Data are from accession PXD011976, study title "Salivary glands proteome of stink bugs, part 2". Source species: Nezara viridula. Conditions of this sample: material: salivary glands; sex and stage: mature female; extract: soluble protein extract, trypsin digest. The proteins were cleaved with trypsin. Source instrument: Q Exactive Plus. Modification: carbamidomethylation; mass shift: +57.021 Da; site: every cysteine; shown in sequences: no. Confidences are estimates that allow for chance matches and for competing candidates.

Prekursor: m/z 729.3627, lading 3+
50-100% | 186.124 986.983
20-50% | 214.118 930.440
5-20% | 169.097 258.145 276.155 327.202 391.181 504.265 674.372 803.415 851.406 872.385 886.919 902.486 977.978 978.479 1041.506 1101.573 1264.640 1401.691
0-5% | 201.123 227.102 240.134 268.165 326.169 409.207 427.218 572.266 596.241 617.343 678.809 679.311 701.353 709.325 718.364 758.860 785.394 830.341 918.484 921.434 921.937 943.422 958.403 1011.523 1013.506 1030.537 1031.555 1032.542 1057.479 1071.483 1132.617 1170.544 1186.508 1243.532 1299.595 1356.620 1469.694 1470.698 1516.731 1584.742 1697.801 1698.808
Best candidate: NVLSANADHYAQVEGLLDEK
Conf.: firm, 99%
Monoisotopic mass: 2185.0651 Da | Mass error: +0.5 ppm | Matched intensity: 77% | Bonds covered: 16 of 19 | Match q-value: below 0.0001
Assignments: 186.124 -> a2; 986.983 -> y18²⁺; 214.118 -> b2; 930.440 -> y17²⁺; 276.155 -> y2; 674.372 -> y6; 327.202 -> b3; 258.145 -> y2-H2O; 978.479 -> y18-NH3²⁺; 1264.640 -> y11; 803.415 -> y7; 391.181 -> y3; 1101.573 -> y10; 504.265 -> y4; 886.919 -> y16²⁺; 902.486 -> y8; 977.978 -> y18-H2O²⁺; 851.406 -> y15²⁺; 1401.691 -> y12; 921.937 -> y17-NH3²⁺; 1030.537 -> y9; 701.353 -> y12²⁺; 921.434 -> y17-H2O²⁺; 201.123 -> internal LS; 758.860 -> y13²⁺; 1013.506 -> y9-NH3; 1516.731 -> y13; 617.343 -> y5